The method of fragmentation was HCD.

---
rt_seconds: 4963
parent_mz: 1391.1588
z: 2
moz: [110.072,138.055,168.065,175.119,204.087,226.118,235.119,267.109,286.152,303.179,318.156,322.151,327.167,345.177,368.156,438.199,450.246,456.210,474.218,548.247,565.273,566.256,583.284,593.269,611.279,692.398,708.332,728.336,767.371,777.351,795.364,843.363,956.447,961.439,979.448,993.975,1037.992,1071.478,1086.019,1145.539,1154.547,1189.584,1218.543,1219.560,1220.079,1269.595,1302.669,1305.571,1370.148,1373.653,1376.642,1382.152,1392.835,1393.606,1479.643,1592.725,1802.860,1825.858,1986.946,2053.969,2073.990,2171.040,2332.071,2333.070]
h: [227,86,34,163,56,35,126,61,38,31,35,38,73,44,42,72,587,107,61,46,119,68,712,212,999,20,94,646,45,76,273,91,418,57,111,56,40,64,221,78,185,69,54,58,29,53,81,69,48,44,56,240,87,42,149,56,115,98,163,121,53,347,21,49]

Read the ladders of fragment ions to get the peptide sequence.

Precursor (2+) at m/z 1391.1588: neutral mass 2780.303 Da.

y series | from C-terminus | start H2O + H+ (19.018):
y1 175.119: +156.101 = R
y2 303.179: +128.060 = Q
y3 450.246: +147.067 = F
y4 565.273: +115.027 = D
y5 728.336: +163.063 = Y
y6 843.363: +115.027 = D
y7 956.447: +113.084 = L/I
y8 1071.478: +115.031 = D
y9 1218.543: +147.065 = F
y10 1305.571: +87.028 = S
y12 1479.643: +174.072 = possibly S + S
y13 1592.725: +113.082 = L/I
y15 1802.860: +210.135 = a gap that could be L/I + P
y17 1986.946: +184.086 = a gap that could be P + S
y18 2073.990: +87.044 = S
y19 2171.040: +97.050 = P
Gap between the last y ion and the whole peptide (MH+): 610.27 = a stretch of undetermined residues

b series, reading in from the N-terminus, initial value a proton (1.007):
b 345.177: +344.170 = a stretch of undetermined residues
b 474.218: +129.041 = E
b 611.279: +137.061 = H
b 708.332: +97.053 = P
b 795.364: +87.032 = S
b 979.448: +184.084 = a gap that could be P + S
b 1189.584: +210.136 = a gap that could be L/I + P
b 1302.669: +113.085 = L/I
b 1825.858: +523.189 = a stretch of undetermined residues
b 2053.969: +228.111 = a gap that could be D + L/I, or E + V, or M + P
b 2332.071: +278.102 = a gap that could be D + Y, or F + M
(MH+ - H2O) less the final b ion: 431.23 = a stretch of undetermined residues

Reading, N- to C-terminus: [gap 344.170]EHPS[gap 184.084][gap 210.136]L[gap 174.072]SFDLDYDFQR (unresolved stretches are given as masses). Mass does not tell L from I, so L stands for either.

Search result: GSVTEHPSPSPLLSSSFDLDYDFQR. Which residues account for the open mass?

GSVT accounts for the 344.170 gap (calc. 344.170).
PS accounts for the 184.084 gap (calc. 184.085).
PL accounts for the 210.136 gap (calc. 210.137).
SS accounts for the 174.072 gap (calc. 174.064).
Peptide mass: 2780.293 Da (calculated).

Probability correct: 0.99
Ion assignments: {"b6": 611.28, "a6": 583.28, "y5": 728.34, "y3": 450.25, "y7": 956.45, "y19": 2171.04, "b8": 795.36, "precursor-H2O++": 1382.15, "imm. H": 110.07, "y19++": 1086.02, "b6-H2O": 593.27, "y20++": 1154.55, "y17": 1986.95, "y1": 175.12, "y12": 1479.64, "internal HP": 235.12, "b20": 2053.97, "y4": 565.27, "y15": 1802.86, "b10": 979.45, "b5-H2O": 456.21, "b18": 1825.86, "b7": 708.33, "y6": 843.36, "b13": 1302.67, "y20-H2O++": 1145.54, "b8-H2O": 777.35, "b4-H2O": 327.17, "b12": 1189.58, "y10": 1305.57, "y8": 1071.48, "b5": 474.22, "internal EH": 267.11, "b10-H2O": 961.44, "y13": 1592.73, "y17++": 993.98, "y9": 1218.54, "y18": 2073.99, "y22++": 1269.60, "b22 isotope": 2333.07, "y4-NH3": 548.25, "a8": 767.37, "b4": 345.18, "internal TEH": 368.16, "internal HPS": 322.15, "y2-NH3": 286.15, "b3-H2O": 226.12, "y2": 303.18, "b22": 2332.07}